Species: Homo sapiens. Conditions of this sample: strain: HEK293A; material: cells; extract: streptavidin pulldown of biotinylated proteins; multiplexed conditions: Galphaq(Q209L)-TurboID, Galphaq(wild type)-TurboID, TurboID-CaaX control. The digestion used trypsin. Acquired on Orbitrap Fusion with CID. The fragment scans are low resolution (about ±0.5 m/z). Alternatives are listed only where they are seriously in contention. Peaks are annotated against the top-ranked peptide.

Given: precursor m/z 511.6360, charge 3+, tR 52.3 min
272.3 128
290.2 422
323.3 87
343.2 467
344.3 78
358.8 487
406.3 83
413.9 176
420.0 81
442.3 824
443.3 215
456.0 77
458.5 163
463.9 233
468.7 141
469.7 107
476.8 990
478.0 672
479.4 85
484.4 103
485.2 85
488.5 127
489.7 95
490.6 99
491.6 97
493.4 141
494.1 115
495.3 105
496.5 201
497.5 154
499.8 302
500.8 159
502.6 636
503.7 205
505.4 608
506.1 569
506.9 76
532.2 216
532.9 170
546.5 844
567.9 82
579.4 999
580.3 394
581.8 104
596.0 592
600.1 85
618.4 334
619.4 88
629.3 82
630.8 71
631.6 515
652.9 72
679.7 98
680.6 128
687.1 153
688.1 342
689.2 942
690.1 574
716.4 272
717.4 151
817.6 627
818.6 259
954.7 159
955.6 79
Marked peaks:
272.3 y2 +PR
343.2 y3 +A
442.3 y4 +V
579.4 y5 +H
290.2 y5 2+
716.4 y6 +H
358.8 y6 2+
458.5 y8 2+ +AQ
406.3 b1 +(tmtpro)-T
505.4 b2 +V
618.4 b3 +I
817.6 b5 +AQ
954.7 b6 +H
546.5 b7 2+ +H
596.0 b8 2+ +V
631.6 b9 2+ +A
443.3 y4 isotope
580.3 y5 isotope
619.4 b3 isotope
717.4 y6 isotope
818.6 b5 isotope
955.6 b6 isotope
Peptide: (tmtpro)-TVIAQHHVAPR
Probability correct: 0.99
Lower-ranked matches: none in contention
Elemental formula: C62[13C]7H114N20[15N]2O17
Calculated mass: 1531.8908 Da
Error: -3.0 ppm
Cleavages seen: 8 of 10
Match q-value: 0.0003
Protein match: F-box only protein 50 (NCCRP1, Q6ZVX7)
Residues: 207-217
Order not fixed by the main ion series: A4-Q5, P10-R11